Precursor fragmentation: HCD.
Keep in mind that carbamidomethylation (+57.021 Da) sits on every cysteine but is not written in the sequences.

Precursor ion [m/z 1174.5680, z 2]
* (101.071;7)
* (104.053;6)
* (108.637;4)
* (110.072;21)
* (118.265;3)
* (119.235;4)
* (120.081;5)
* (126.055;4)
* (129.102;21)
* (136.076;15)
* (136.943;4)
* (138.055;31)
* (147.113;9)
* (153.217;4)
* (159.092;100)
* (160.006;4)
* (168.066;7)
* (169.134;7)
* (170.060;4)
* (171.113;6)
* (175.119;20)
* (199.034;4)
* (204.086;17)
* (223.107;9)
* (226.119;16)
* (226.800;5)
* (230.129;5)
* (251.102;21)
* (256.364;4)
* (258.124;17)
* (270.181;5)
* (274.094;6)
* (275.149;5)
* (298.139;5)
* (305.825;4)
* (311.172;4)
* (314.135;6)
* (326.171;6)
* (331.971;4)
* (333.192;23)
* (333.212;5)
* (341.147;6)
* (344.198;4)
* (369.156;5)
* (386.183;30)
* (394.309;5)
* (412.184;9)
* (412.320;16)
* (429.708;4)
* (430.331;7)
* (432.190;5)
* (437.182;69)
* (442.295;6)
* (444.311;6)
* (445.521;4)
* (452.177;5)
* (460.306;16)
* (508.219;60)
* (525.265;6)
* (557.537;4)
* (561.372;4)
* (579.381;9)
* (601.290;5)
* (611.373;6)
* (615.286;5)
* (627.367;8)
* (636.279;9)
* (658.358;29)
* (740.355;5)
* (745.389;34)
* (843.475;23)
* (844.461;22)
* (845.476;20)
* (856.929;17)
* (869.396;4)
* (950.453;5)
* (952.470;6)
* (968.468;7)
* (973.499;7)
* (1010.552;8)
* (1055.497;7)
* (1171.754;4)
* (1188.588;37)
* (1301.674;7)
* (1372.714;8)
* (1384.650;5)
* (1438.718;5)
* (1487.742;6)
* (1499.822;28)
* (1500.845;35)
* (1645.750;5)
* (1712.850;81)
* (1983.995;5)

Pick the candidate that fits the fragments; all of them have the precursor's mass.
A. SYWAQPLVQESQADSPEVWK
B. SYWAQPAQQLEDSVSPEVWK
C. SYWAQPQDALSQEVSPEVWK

It is C, SYWAQPQDALSQEVSPEVWK.

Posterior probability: 99%
Peak annotations: 101.071 imm(Q), 129.102 y1-H2O, 136.076 imm(Y), 147.113 y1, 159.092 imm(W), 223.107 a2, 226.119 int QP, 230.129 int WA-CO, 251.102 b2, 258.124 int WA, 314.135 int SPE, 326.171 int PEV, 333.192 y2, 341.147 int PQD, 386.183 int WAQ, 412.184 int PQDA, 437.182 b3, 508.219 b4, 525.265 int PQDAL, 636.279 b5, 658.358 y5, 745.389 y6, 844.461 y7, 856.929 y15++, 973.499 y8, 1188.588 y10, 1301.674 y11, 1372.714 y12, 1487.742 y13, 1712.850 y15